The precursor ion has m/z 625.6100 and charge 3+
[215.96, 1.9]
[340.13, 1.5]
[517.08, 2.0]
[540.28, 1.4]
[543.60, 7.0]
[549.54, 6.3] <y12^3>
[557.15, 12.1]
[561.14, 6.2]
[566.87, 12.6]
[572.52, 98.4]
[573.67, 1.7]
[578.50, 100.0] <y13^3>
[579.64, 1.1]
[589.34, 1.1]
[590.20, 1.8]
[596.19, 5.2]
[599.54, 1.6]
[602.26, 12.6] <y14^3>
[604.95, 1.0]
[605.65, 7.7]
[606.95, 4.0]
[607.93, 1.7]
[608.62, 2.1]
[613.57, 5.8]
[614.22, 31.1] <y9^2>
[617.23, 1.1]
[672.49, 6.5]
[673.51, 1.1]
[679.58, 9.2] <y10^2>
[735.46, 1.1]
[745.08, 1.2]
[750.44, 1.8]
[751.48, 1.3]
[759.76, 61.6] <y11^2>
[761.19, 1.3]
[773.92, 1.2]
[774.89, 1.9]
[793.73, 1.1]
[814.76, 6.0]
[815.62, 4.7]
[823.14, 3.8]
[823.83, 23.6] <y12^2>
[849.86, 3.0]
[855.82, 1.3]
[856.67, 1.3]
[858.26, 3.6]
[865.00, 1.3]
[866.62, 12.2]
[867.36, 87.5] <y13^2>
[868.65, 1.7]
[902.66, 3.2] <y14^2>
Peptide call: AASQC[+57.0215]MFC[+57.0215]AYVC[+71.0371]HKK - 45%

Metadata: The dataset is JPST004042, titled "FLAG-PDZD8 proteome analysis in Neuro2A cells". Sample: Mus musculus. Sample conditions: strain: Neuro2A; material: cells; extract: anti-FLAG immunoprecipitate, SDS-PAGE separated. Proteins were cut into peptides with trypsin. What were the spectra measured on? LTQ Orbitrap. Fragment masses are of low resolution, good to about 0.5 m/z.